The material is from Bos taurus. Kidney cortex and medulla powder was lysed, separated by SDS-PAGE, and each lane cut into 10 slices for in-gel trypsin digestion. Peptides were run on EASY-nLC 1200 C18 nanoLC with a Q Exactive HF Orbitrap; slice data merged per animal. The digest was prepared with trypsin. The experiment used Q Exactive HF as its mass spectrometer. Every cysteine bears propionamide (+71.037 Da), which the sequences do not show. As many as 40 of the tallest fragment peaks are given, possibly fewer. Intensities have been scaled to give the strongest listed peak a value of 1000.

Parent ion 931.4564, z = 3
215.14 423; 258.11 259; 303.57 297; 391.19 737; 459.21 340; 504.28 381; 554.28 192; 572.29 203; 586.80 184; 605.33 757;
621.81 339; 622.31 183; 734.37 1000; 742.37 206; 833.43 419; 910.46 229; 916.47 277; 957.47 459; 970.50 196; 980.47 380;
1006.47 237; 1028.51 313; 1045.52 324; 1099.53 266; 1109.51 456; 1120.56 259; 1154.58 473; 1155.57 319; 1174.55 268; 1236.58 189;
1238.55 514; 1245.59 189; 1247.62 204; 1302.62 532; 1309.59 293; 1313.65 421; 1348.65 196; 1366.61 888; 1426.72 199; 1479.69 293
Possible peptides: {"TIDELKEQVDAALGAEEM(+15.99)VETLTDR": "confident"}
Share of listed intensity explained: 68%
Protein: Dynactin subunit 1 (DCTN1, A0A3Q1LJA4)
Protein positions: 460-484
Observed mass: 2791.347 Da
Order taken from the database: T1-I2, D3-E4, K6-A11, T23-R25
Peak identities:
y6: 734.37
y12: 1366.61
y5: 605.33
y3: 391.19
y12-CH4SO: 1302.62
y10: 1238.55
y9: 1109.51
b2: 215.14
b12: 1313.65
y7: 833.43
y4: 504.28
y8: 980.47
b4: 459.21
b11++: 621.81
y11: 1309.59
y13: 1479.69
y8-CH4SO: 916.47
y10-CH4SO: 1174.55
internal-EQ: 258.11
b5: 572.29
b13: 1426.72
b5-H2O: 554.28
y11-CH4SO: 1245.59